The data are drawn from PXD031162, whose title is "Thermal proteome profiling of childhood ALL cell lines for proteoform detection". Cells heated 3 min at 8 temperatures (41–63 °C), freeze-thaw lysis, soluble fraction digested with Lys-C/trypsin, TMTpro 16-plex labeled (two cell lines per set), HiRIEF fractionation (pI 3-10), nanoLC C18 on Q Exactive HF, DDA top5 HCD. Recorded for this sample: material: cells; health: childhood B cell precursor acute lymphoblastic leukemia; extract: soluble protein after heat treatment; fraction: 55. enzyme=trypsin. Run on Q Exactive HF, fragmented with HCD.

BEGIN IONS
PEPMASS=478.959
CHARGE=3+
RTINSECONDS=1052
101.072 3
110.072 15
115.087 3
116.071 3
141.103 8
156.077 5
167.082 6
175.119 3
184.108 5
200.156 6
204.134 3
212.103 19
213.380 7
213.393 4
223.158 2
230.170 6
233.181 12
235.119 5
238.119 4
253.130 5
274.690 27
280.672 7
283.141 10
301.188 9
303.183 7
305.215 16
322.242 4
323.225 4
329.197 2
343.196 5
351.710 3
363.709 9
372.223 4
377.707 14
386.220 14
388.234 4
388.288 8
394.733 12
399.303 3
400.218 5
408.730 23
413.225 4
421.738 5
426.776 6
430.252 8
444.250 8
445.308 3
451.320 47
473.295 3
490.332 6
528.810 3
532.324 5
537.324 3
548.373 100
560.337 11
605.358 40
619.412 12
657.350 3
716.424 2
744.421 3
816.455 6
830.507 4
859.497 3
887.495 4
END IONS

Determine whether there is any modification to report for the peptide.
Yes, it is modified: a TMTpro tag on K2 and a TMTpro tag on K8.

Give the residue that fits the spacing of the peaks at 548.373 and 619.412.
The residue mass of alanine (A) is 71.037, which matches the gap of 71.039.

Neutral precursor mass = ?
1433.855 Da [(m/z − 1.00728) × 3].

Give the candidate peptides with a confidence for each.
GK[TMTpro]DPNAPK[TMTpro] 0.98

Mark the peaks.
PN-CO internal (184.108), PN internal (212.103), y2++ (274.690), PNA internal (283.141), b3++ (303.183), tag ion (305.215), b4-NH3++ (343.196), b4++ (351.710), b5-NH3++ (400.218), b5++ (408.730), b6++ (444.250), y1 (451.320), b2 (490.332), y2 (548.373), b3 (605.358), y3 (619.412), y4-NH3 (716.424), b5 (816.455), y5 (830.507), a6 (859.497), b6 (887.495)

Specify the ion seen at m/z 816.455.
For m/z 816.455, the assignment is b5: the first 5 residues (GKDPN), charge 1+.

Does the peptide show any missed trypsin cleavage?
Yes, 1: after K2.

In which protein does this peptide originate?
FACT complex subunit SSRP1 (SSRP1, Q08945), residues 541 to 548.

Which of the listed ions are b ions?
b2, b3, b4, b5 and b6.